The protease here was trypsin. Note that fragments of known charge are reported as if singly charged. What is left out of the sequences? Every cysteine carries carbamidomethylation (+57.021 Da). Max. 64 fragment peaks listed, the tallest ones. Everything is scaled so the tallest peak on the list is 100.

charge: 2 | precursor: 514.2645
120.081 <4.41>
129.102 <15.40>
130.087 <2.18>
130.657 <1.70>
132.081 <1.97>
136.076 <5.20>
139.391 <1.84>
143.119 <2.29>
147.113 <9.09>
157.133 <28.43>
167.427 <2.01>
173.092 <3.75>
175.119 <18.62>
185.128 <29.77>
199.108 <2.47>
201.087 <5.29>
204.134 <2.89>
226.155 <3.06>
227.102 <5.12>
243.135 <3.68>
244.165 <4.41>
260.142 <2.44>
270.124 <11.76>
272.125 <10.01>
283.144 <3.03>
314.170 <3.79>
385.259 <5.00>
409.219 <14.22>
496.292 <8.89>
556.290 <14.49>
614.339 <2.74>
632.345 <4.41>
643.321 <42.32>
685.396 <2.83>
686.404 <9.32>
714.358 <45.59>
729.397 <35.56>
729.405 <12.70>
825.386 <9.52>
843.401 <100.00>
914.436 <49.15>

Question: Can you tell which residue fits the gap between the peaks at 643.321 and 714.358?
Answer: The step is 71.037; alanine (A) has residue mass 71.037 and matches it.

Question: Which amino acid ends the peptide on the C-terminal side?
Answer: R, arginine.

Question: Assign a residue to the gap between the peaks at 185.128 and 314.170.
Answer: Taking the difference yields 129.042, in agreement with glutamate (E), residue mass 129.043.

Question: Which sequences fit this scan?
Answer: LAEASFFSR
Confidence: very high

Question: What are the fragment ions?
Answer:
- imm F, 120.081
- a2, 157.133
- int AE-CO, 173.092
- y1, 175.119
- b2, 185.128
- int AE, 201.087
- int AEA, 272.125
- b3, 314.170
- y3, 409.219
- y4, 556.290
- y5, 643.321
- y6, 714.358
- y7-H2O, 825.386
- y7, 843.401
- y8, 914.436

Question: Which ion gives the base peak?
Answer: Peak at m/z 843.401, assigned y7: the last 7 residues (EASFFSR), charge 1+.

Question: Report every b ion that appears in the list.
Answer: b2 and b3.

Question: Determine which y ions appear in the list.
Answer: y1, y3, y4, y5, y6, y7 and y8.